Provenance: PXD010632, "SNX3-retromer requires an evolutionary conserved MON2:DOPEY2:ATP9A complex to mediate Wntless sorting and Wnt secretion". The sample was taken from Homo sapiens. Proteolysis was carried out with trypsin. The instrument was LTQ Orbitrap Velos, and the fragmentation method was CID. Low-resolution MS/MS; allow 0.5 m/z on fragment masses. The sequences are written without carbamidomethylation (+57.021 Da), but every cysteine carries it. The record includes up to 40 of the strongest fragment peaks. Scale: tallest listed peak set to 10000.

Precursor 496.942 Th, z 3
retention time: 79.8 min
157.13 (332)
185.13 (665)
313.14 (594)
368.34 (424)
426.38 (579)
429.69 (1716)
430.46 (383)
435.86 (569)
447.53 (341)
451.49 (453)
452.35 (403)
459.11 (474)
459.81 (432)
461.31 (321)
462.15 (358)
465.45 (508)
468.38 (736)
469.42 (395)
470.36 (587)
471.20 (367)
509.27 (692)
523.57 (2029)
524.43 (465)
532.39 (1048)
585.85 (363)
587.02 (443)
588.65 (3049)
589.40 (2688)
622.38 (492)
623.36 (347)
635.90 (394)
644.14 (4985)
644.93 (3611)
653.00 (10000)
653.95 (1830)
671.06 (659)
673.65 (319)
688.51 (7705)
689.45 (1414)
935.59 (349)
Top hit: IAQLQEALLHCGK[+8.0142] 0.99
Monoisotopic mass: 1487.8010 Da
Share of listed intensity explained: 56%
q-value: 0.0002
Source protein: Microtubule-actin cross-linking factor 1, isoforms 6/7 (MACF1, O94854)
Protein positions: 1463-1475
Organism: Homo sapiens
Order not shown by the fragments: E6-A7, H10-K13
Annotation: y4 = 509.27; y5 = 622.38; y6^2 = 368.34; y8 = 935.59; y8^2 = 468.38; y9^2 = 532.39; y10^2 = 588.65; y11^2 = 653.00; y12^2 = 688.51; b2 = 185.13; b3 = 313.14; b4 = 426.38; y9-18^2 = 523.57; y11-18^3 = 429.69